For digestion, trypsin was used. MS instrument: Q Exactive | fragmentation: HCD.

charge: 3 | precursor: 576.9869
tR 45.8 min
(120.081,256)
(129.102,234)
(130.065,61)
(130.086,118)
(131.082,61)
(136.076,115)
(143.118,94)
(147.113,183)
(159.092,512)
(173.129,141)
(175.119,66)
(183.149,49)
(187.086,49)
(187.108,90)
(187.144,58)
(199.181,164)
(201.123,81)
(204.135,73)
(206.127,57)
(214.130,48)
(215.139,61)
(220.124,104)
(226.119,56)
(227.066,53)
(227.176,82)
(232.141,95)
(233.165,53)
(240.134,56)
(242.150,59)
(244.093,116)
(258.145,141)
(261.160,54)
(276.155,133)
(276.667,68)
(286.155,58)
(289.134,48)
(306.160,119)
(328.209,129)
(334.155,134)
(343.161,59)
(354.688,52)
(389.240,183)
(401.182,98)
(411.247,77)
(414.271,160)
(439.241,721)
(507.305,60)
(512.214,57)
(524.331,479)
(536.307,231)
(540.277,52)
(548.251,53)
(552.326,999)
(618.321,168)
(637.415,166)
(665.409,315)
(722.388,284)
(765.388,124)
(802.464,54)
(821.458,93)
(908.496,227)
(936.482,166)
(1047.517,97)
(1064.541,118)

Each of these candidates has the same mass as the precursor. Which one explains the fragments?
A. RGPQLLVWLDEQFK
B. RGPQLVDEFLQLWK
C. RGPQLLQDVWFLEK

C: RGPQLLQDVWFLEK.

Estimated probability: 0.99
Labelled peaks:
mz,ion
120.08,Imm-F
129.10,y1-H2O
130.09,y1-NH3
147.11,y1
159.09,Imm-W
199.18,LL-CO internal
214.13,b2
220.12,b4++
226.12,PQ internal
227.18,LL internal
233.17,FL-CO internal
242.15,QL internal
244.09,QD internal
258.15,y2-H2O
261.16,FL internal
276.16,y2
276.67,b5++
286.16,VW internal
306.16,WF-CO internal
334.16,WF internal
343.16,QDV internal
389.24,y3
401.18,DVW internal
411.25,a4
439.24,b4
524.33,a5
536.31,y4
548.25,DVWF internal
552.33,b5
637.42,a6
665.41,b6
722.39,y5
821.46,y6
908.50,b8
936.48,y7
1047.52,y8-NH3
1064.54,y8